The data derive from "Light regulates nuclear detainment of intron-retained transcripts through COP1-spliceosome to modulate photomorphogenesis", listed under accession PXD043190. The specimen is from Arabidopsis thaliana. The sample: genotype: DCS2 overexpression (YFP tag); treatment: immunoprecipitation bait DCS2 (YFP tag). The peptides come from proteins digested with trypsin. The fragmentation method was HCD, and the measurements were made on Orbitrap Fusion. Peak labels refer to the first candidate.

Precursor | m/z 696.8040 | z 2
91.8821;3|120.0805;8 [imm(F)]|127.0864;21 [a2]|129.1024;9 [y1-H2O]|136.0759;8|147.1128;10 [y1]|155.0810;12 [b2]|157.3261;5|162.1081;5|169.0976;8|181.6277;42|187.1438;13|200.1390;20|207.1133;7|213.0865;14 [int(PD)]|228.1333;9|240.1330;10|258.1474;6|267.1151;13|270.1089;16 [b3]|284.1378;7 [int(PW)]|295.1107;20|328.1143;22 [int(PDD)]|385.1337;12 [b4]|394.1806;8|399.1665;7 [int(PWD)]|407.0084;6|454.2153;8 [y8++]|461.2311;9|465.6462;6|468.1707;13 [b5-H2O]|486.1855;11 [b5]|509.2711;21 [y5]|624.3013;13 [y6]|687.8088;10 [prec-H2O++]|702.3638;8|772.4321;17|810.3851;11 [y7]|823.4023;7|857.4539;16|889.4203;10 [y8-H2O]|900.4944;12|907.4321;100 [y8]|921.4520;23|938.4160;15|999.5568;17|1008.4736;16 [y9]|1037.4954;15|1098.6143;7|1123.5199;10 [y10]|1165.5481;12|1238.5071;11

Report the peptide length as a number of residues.
13 residues in total.

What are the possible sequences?
GPDDTPWDGGTFK
Confidence: near certain

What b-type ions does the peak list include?
b2, b3, b4 and b5.